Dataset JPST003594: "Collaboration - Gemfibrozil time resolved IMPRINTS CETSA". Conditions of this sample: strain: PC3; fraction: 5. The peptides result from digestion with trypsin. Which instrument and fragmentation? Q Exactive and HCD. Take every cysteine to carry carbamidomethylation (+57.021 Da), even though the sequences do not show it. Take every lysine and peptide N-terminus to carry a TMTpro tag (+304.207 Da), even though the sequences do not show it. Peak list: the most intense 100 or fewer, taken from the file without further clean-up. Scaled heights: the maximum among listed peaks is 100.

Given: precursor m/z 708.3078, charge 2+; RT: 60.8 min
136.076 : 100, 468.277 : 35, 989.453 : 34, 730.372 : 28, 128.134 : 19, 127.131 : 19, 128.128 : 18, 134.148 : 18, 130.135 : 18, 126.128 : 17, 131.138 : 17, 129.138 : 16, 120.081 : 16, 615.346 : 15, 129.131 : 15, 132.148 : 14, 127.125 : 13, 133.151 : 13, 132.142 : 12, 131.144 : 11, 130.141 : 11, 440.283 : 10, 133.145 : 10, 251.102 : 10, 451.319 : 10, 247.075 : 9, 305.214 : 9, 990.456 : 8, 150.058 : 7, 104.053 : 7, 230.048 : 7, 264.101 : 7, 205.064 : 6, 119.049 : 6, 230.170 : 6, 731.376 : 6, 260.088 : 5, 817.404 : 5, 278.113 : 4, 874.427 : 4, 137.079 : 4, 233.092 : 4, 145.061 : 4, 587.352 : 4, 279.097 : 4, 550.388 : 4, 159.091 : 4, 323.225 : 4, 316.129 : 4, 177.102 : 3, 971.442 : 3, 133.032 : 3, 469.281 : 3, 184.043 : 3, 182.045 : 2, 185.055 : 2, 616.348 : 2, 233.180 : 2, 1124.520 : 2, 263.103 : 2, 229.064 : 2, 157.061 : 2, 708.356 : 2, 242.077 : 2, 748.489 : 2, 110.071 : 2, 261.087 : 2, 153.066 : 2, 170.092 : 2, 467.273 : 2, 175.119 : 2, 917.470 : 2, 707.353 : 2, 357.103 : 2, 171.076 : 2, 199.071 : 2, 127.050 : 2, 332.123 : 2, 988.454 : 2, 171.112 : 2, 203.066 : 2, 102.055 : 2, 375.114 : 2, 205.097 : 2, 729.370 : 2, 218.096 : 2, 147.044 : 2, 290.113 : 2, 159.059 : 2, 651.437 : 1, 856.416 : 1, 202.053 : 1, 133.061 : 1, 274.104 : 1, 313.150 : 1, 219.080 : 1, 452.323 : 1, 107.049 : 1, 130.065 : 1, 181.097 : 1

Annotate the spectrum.
104.053 is imm M, 120.081 is imm F, 126.128 is tag reporter, 127.050 is int(SG-H2O), 127.125 is tag reporter, 127.131 is tag reporter, 128.128 is tag reporter, 128.134 is tag reporter, 129.131 is tag reporter, 129.138 is tag reporter, 130.135 is tag reporter, 130.141 is tag reporter, 131.138 is tag reporter, 131.144 is tag reporter, 132.142 is tag reporter, 132.148 is tag reporter, 133.145 is tag reporter, 133.151 is tag reporter, 134.148 is tag reporter, 136.076 is imm Y, 137.079 is imm Y 13C, 145.061 is int(SG), 150.058 is y1, 185.055 is int(DS-H2O), 203.066 is int(DS), 242.077 is int(DSG-H2O), 247.075 is y2-NH3, 251.102 is int(DY-CO), 260.088 is int(DSG), 263.103 is int(FD), 264.101 is y2, 278.113 is int(YN), 279.097 is int(DY), 305.214 is cleaved tag, 375.114 is int(DSGD), 440.283 is a1, 468.277 is b1, 469.281 is b1 13C, 587.352 is a2, 615.346 is b2, 616.348 is b2 13C, 730.372 is b3, 731.376 is b3 13C, 817.404 is b4, 856.416 is b5-H2O, 874.427 is b5, 971.442 is b6-H2O, 989.453 is b6, 990.456 is b6 13C

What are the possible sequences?
YFDSGDYNM
P(correct): 0.99

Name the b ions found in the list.
b1, b2, b3, b4, b5 and b6.

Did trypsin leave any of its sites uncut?
None.

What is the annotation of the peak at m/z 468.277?
The annotation at m/z 468.277 is b1, which stands for the first residue (Y), charge 1+.